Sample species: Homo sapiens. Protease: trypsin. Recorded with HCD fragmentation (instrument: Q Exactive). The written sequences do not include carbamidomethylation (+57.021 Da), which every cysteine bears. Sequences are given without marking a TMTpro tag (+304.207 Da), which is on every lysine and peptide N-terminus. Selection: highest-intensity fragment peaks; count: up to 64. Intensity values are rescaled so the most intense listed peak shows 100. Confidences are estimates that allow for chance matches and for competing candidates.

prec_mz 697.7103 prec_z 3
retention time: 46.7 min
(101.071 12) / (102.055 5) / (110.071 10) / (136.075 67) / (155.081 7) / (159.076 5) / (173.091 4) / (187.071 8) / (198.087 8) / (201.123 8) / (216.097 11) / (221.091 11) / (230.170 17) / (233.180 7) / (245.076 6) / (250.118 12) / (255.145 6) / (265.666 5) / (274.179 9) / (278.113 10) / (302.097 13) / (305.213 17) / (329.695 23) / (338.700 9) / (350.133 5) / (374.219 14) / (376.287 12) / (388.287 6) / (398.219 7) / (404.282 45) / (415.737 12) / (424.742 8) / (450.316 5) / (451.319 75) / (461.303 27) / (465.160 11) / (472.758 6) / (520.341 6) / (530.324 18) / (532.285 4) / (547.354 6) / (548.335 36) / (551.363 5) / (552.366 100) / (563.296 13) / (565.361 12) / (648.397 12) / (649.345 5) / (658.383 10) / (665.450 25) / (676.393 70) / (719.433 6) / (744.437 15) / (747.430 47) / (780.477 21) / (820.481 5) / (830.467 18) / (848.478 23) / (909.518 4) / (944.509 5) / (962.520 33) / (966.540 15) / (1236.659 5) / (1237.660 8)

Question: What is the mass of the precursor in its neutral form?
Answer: Computed: 2090.109 Da. Method: (m/z − 1.00728) × 3.

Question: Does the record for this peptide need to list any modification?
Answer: Negative.

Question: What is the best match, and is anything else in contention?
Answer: VGSQATNYGEDLTK
Confidence: 0.99
Close rivals: -

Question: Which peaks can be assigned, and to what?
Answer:
451.32  y1
552.37  y2
665.45  y3
780.48  y4
909.52  y5
966.54  y6
404.28  b1
461.30  b2
548.34  b3
676.39  b4
747.43  b5
848.48  b6
962.52  b7
530.32  b3-H2O
658.38  b4-H2O
830.47  b6-H2O
944.51  b7-H2O
376.29  a1
520.34  a3
648.40  a4
719.43  a5
820.48  a6
155.08  AT-H2O internal
159.08  GE-CO internal
173.09  AT internal
187.07  GE internal
198.09  SQ-H2O internal
216.10  SQ internal
221.09  YG internal
245.08  ED internal
250.12  NY-CO internal
278.11  NY internal
302.10  GED internal
350.13  YGE internal
465.16  YGED internal
101.07  immonium Q
102.06  immonium E
136.08  immonium Y
305.21  whole tag

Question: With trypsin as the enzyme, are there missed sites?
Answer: None were missed.

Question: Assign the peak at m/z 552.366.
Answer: The peak at m/z 552.366 comes from y2, that is, the last 2 residues (TK), charge 1+.